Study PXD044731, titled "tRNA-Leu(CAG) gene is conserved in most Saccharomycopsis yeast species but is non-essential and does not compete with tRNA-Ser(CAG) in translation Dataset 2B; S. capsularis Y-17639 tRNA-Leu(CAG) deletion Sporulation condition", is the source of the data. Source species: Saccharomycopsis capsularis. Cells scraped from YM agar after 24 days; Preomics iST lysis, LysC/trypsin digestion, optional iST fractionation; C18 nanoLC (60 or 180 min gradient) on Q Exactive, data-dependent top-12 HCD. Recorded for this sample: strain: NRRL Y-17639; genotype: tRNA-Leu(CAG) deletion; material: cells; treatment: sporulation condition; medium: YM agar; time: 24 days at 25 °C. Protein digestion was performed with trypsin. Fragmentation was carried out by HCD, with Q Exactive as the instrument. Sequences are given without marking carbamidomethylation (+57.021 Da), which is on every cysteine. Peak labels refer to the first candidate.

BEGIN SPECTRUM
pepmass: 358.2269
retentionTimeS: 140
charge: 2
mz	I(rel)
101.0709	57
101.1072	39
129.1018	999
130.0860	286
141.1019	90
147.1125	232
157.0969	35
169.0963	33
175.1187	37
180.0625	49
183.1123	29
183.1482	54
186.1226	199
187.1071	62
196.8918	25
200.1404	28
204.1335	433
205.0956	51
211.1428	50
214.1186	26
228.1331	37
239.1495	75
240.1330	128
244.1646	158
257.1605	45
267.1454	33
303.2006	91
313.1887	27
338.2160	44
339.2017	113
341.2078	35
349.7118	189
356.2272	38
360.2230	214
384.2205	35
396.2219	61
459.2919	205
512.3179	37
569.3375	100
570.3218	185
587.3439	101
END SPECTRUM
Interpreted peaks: 147.1125 y1, 204.1335 y2, 303.2006 y3, 360.2230 y4, 459.2919 y5, 587.3439 y6, 257.1605 b2, 356.2272 b3, 512.3179 b5, 569.3375 b6, 129.1018 y1-H2O, 130.0860 y1-NH3, 186.1226 y2-H2O, 187.1071 y2-NH3, 570.3218 y6-NH3, 239.1495 b2-H2O, 240.1330 b2-NH3, 338.2160 b3-H2O, 339.2017 b3-NH3, 396.2219 b4-NH3, 101.1072 a1, 349.7118 precursor-NH3²⁺, 157.0969 int. VG, 200.1404 int. QV-CO, 214.1186 int. GVG, 228.1331 int. QV, 313.1887 int. VGVG, 384.2205 int. QVGV, 101.0709 immonium Q
Sequence: KQVGVGK, confident, 99%
Calculated monoisotopic mass: 714.4388 Da; Error: +0.6 ppm; Intensity explained: 86%; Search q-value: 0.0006; Observed mass: 714.439 Da; Order not fixed by the main ion series: none